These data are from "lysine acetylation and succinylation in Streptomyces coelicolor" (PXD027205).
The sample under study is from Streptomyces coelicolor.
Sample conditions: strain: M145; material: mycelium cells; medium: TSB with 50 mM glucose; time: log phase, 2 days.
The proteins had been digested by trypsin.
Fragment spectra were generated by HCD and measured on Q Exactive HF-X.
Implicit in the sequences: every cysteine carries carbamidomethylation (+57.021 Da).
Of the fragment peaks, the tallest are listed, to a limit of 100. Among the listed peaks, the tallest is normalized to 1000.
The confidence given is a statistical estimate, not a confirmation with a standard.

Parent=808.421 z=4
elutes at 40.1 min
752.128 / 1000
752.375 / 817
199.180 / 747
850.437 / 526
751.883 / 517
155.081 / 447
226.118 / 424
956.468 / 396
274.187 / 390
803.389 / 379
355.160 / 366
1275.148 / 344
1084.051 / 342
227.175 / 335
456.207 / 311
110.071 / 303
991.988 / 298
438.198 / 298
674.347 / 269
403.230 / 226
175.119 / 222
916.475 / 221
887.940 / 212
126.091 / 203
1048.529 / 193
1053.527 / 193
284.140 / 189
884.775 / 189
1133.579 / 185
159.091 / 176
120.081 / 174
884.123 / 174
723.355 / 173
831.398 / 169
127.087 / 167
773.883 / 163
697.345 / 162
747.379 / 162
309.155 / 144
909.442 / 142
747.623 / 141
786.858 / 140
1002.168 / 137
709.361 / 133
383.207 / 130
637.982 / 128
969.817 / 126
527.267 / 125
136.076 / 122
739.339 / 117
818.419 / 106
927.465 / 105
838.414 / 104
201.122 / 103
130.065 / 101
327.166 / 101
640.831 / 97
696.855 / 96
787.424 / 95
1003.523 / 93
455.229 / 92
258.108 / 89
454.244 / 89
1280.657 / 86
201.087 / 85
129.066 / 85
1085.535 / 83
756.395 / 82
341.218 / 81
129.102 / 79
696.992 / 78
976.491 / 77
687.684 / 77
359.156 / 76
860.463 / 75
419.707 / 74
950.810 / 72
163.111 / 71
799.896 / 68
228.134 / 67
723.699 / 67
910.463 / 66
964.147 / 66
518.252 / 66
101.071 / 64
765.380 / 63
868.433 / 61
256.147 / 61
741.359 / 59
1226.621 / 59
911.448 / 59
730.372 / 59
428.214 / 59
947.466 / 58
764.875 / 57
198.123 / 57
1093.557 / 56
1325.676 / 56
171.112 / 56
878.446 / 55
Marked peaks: 175.119: y(1) +R | 274.187: y(2) +V | 403.230: y(3) +E | 518.252: y(4) +D | 674.347: y(6) +GV | 803.389: y(7) +E | 916.475: y(8) +I | 1053.527: y(9) +H | 527.267: y(9)^2 | 1280.657: y(11) +GK[+42.0106] | 640.831: y(11)^2 | 709.361: y(12)^2 +H | 773.883: y(13)^2 +E | 831.398: y(14)^2 +D | 887.940: y(15)^2 +L | 956.468: y(16)^2 +H | 637.982: y(16)^3 | 991.988: y(17)^2 +A | 1048.529: y(18)^2 +L | 1084.051: y(19)^2 +A | 1133.579: y(20)^2 +V | 1226.621: y(21)^2 +W | 1275.148: y(22)^2 +P | 850.437: y(22)^3 | 1325.676: y(23)^2 +T | 884.123: y(23)^3 | 950.810: y(25)^3 +AE | 969.817: y(26)^3 +G | 1002.168: y(27)^3 +P | 751.883: y(27)^4 | 227.175: b(2) +IL | 764.875: y(13)-H2O^2 | 947.466: y(16)-H2O^2 | 199.180: a(2) | 101.071: int GA-CO | 127.087: int PG-CO | 129.066: int GA | 155.081: int PG | 171.112: int VA | 201.087: int AE | 226.118: int PGA | 228.134: int GK[+42.0106] | 256.147: int PW-CO | 258.108: int GAE | 284.140: int PW | 355.160: int PGAE | 359.156: int GAET | 383.207: int PWV | 454.244: int PWVA | 456.207: int PGAET | 110.071: imm(H) | 126.091: imm(K(ac)-NH3) | 159.091: imm(W) | 752.128: y(27)^4 M+1 | 752.375: y(27)^4 M+2 | 765.380: y(13)-H2O^2 M+1
First choice: ILPGAETPWVALAHLDEHGK[+42.0106]HIEGVDEVR - firm
PTMs: acetylation on K20; Formula: C145H224N40O44; Calculated monoisotopic mass: 3229.6520 Da; Intensity explained: 74%; Backbone bonds with an ion: 24 of 28; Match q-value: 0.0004; Protein's organism: Streptomyces coelicolor; Neutral mass: 3229.655 Da; Stretches of unproven order: A5-E6, G19-K20, G24-V25